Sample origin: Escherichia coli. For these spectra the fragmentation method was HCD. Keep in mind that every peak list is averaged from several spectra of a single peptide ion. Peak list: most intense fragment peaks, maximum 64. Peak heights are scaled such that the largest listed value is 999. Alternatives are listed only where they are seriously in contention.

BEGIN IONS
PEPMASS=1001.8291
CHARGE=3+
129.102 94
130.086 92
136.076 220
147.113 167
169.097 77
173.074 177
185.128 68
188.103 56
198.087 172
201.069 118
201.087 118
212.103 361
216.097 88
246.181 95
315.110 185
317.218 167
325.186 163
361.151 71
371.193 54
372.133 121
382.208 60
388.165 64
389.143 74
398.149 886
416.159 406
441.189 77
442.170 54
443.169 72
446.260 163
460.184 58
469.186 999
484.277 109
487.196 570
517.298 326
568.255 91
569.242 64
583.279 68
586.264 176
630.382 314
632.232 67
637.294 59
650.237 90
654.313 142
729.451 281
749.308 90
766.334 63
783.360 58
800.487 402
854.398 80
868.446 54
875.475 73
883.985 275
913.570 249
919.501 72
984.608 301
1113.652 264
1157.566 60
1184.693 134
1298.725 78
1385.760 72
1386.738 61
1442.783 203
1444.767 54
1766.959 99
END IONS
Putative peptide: (pam)-MNTAVGDEGGYAPNLGSNAEALAVIAEAVK (0.98)
Modifications: propionamide on the N-terminus
Elemental formula: C128H207N35O46S
From protein: Enolase (eno, P0A6P9)
Protein positions: 202-231
Species: Escherichia coli
Stretches of unproven order: M1-Y11, P13-L15
Ions assigned:
- y1-H2O, 129.10
- y1-NH3, 130.09
- immonium Y, 136.08
- y1, 147.11
- y2, 246.18
- y3, 317.22
- int PNL, 325.19
- int AEAV, 371.19
- int PNLG, 382.21
- y4, 446.26
- y5, 517.30
- int PNLGSN, 583.28
- y6, 630.38
- y7, 729.45
- y8, 800.49
- y18-NH3++, 875.48
- y18++, 883.99
- y9, 913.57
- y19++, 919.50
- y10, 984.61
- y11, 1113.65
- y12, 1184.69
- y13, 1298.73
- y14, 1385.76
- y15, 1442.78
- y18, 1766.96